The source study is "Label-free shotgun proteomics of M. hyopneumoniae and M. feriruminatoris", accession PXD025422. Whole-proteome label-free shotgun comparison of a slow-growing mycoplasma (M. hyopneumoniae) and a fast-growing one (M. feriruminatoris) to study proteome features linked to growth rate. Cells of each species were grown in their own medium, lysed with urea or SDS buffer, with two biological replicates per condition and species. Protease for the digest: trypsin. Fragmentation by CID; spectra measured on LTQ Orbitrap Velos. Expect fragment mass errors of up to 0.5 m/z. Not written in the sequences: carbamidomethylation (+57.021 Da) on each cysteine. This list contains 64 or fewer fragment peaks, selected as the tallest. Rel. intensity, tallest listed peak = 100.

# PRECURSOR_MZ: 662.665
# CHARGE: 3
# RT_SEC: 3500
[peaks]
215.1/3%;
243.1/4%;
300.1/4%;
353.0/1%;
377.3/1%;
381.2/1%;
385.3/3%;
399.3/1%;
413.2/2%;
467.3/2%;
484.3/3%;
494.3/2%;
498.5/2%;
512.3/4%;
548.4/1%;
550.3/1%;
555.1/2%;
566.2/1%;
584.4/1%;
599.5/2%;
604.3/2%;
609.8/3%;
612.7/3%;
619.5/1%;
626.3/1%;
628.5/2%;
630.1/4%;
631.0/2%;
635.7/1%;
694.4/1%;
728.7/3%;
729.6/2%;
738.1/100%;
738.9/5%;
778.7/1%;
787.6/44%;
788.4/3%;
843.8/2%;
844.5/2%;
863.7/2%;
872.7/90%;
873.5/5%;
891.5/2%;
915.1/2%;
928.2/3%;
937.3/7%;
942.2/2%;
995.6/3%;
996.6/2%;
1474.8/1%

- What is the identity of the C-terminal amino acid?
  The residue is lysine (K).

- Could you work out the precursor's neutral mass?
  Neutral mass: 1984.973 Da; formula: (m/z − 1.00728) × 3.

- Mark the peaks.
  891.5 y7
787.6 y13++
872.7 y15++
937.3 y16++
243.1 b2
413.2 b4
928.2 y16-H2O++
215.1 a2
385.3 a4
738.1 y12++ or b13++

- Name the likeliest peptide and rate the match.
  LEGLVPTQQEYESHVEK
ID confidence: 99%

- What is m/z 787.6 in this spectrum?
  m/z 787.6 is identified as y13++, representing the last 13 residues (VPTQQEYESHVEK), charge 2+.

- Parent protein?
  Trigger factor (tig, Q601G9, Mesomycoplasma hyopneumoniae), residues 370 to 386.

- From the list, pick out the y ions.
  y7, y13, y15 and y16.

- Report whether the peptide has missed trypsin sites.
  No, none.